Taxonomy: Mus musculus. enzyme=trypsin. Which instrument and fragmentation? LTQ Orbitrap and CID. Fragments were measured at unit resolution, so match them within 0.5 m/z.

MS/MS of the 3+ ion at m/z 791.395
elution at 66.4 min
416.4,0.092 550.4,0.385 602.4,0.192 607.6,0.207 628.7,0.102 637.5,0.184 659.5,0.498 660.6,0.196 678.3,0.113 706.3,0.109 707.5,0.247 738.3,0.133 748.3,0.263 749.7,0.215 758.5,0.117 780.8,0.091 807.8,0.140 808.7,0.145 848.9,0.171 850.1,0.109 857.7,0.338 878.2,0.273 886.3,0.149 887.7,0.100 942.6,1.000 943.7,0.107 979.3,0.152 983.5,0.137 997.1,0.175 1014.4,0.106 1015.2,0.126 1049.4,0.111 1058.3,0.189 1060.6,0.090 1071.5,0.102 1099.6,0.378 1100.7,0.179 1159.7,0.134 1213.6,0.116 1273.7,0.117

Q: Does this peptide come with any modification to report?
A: Yes, as follows: carbamidomethylation on C5 and carbamidomethylation on K9.

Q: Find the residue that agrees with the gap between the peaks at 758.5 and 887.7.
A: Observed difference: 129.2. Matching residue: glutamate (E). Residue mass: 129.0.

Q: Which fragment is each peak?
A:
416.4 y4
602.4 y6 +GE
659.5 y7 +G
758.5 y8 +V
887.7 y9 +E
550.4 y11^2 +PD
1213.6 y12 +N
607.6 y12^2
749.7 y14^2 +K[+57.0215]V
878.2 y16^2 +WA
1058.3 y19^2 +SC[+57.0215]L
1060.6 b9
1159.7 b10 +V
1273.7 b11 +N
637.5 b11^2
857.7 b15^2
886.3 b16^2 +G
979.3 b18^2 +GE
1071.5 b20^2 +AL
1014.4 y18^2 or b19^2
1099.6 y11 or b21^2
660.6 y7 iso1

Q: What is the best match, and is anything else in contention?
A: SAVSC[+57.0215]LWAK[+57.0215]VNPDEVGGEALGR (prob. 0.85)

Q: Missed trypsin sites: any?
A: There are none.